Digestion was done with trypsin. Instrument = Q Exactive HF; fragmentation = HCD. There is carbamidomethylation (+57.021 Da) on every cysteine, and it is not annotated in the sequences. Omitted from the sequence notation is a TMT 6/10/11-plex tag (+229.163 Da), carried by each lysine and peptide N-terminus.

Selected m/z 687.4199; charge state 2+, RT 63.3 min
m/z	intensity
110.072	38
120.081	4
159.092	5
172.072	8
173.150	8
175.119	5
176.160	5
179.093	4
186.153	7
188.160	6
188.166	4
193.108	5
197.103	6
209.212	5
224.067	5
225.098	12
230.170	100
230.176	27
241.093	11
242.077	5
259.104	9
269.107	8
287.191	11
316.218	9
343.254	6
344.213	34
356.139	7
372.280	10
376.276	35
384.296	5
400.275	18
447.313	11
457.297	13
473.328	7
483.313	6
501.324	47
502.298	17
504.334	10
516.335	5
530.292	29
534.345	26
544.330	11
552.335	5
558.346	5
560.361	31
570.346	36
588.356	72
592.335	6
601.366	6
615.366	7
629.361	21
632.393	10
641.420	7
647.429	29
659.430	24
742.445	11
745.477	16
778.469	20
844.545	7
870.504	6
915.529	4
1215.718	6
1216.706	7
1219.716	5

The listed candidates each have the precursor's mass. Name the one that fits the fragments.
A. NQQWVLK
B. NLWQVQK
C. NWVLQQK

Candidate C. b and y ions matched to peaks: 2 for A, 5 for B and 10 for C.

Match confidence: almost certain
Explained peaks:
159.092: immonium W
230.170: cleaved tag
316.218: a1
344.213: b1
376.276: y1
502.298: a2
504.334: y2
530.292: b2
601.366: a3
615.366: y3-NH3
629.361: b3
632.393: y3
742.445: b4
745.477: y4
844.545: y5
870.504: b5